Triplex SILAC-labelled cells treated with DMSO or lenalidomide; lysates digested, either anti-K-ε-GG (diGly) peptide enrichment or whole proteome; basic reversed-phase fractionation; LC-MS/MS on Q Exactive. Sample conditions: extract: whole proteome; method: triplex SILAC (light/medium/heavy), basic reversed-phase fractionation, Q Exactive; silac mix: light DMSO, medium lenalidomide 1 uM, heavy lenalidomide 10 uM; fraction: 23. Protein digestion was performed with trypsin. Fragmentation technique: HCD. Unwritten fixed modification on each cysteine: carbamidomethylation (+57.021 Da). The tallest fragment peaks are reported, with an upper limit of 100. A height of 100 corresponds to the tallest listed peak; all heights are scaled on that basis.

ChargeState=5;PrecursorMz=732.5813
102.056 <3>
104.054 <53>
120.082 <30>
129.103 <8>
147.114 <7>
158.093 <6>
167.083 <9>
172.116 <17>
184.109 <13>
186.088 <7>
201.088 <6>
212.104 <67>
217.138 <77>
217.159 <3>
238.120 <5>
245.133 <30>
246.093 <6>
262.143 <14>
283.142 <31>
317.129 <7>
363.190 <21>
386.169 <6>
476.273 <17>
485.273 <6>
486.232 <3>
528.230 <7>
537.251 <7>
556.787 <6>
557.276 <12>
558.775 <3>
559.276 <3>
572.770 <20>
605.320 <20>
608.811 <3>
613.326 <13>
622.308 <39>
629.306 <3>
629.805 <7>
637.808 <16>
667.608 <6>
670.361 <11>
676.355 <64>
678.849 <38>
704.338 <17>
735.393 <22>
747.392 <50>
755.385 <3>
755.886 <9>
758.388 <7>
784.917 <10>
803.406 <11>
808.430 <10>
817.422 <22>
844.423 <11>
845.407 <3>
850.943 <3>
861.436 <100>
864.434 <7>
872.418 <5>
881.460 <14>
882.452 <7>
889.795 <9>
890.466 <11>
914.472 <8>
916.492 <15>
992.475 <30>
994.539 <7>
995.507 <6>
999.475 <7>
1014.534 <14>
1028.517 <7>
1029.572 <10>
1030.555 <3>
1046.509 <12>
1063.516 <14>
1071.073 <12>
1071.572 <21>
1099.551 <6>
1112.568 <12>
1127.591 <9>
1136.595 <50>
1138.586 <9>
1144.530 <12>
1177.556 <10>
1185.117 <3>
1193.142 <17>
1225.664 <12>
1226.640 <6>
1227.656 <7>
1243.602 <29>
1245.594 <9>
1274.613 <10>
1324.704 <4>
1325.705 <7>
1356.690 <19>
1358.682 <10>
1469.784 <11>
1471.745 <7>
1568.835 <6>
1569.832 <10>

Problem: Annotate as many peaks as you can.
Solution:
- y1, 147.114
- y2, 262.143
- y3, 363.190
- y4, 476.273
- y5, 605.320
- y6, 676.355
- y7, 747.392
- y8, 861.436
- y9, 992.475
- y10, 1063.516
- y11, 1177.556
- y12, 1274.613
- y12^2, 637.808
- b2, 245.133
- b9^2, 537.251
- b10, 1144.530
- b10^2, 572.770
- b11, 1243.602
- b11^2, 622.308
- b12, 1356.690
- b12^2, 678.849
- b13, 1469.784
- b13^2, 735.393
- b14, 1568.835
- b14^2, 784.917
- b20^2, 1136.595
- b21^2, 1193.142
- b24^3, 889.795
- y1-H2O, 129.103
- b20-H2O^2, 1127.591
- b24-NH3^2, 1325.705
- a2, 217.138
- AN-CO internal, 158.093
- PN-CO internal, 184.109
- AN internal, 186.088
- AE internal, 201.088
- PN internal, 212.104
- MN internal, 246.093
- PNA internal, 283.142
- NAM internal, 317.129
- NAAE internal, 386.169
- KQDL internal, 485.273
- NKQD internal, 486.232
- PNAMN internal, 528.230
- Imm-E, 102.056
- Imm-M, 104.054
- Imm-F, 120.082
- b14 iso1, 1569.832

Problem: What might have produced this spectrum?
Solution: MLAEDELRDAVLLVFANKQDLPNAMNAAEITDK
Confidence in the match: 99%